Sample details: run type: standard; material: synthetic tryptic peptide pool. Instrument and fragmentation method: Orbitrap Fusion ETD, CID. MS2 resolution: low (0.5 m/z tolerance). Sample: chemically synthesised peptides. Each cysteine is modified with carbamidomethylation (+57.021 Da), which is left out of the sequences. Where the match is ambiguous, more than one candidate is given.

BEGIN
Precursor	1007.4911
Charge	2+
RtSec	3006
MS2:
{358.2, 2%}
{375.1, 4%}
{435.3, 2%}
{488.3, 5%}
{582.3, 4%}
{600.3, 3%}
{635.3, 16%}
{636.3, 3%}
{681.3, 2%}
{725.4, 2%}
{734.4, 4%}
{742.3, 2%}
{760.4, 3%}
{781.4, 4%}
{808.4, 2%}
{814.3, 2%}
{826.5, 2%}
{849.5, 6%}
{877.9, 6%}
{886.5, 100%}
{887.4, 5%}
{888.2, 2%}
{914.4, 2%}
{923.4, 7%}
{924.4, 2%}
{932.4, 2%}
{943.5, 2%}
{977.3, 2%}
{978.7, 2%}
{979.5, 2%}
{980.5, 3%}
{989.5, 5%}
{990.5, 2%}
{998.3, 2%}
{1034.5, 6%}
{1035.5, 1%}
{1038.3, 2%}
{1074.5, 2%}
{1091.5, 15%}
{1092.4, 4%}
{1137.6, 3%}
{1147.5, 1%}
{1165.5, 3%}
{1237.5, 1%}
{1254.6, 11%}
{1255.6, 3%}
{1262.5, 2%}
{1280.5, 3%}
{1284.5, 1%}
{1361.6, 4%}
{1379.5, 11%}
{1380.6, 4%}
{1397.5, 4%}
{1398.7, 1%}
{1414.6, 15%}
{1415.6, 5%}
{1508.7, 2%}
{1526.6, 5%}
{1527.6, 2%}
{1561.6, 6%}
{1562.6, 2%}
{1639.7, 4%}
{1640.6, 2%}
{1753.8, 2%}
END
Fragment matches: y15 2+ = 886.5 | y5 = 635.3 | y10 = 1091.5 | y12 = 1414.6 | b12 = 1379.5 | y11 = 1254.6 | b7 = 923.4 | y9 = 1034.5 | y13 = 1561.6 | y7 = 849.5 | y12 isotope = 1415.6 | y4 = 488.3 | b13 = 1526.6 | b14 = 1639.7 | y10 isotope = 1092.4 | y13 2+ = 781.4 | y12-NH3 = 1397.5 | y6 = 734.4 | b12 isotope = 1380.6 | y3 = 375.1 | b12-H2O = 1361.6 | b5-H2O = 582.3 | y5 isotope = 636.3 | b8 = 980.5 | y11 isotope = 1255.6 | b10 = 1165.5 | b6 = 760.4 | a10 = 1137.6 | b11 = 1280.5 | b5 = 600.3 | y13 isotope = 1562.6 | b11-H2O = 1262.5 | b14 isotope = 1640.6 | b7 isotope = 924.4 | b6-H2O = 742.3 | b13 isotope = 1527.6 | y12-NH3 isotope = 1398.7 | b10-H2O = 1147.5 | y9 isotope = 1035.5
Proposed sequence: ELPLFCYGGQDVFLNNK
Confidence in the match: confident, 99%
Mods: only the fixed ones | Calculated mass: 2012.9666 Da | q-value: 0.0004 | Measured neutral mass: 2012.968 Da | Residues the ladder does not order: E1-L2, P3-L4, G9-Q10, N15-K17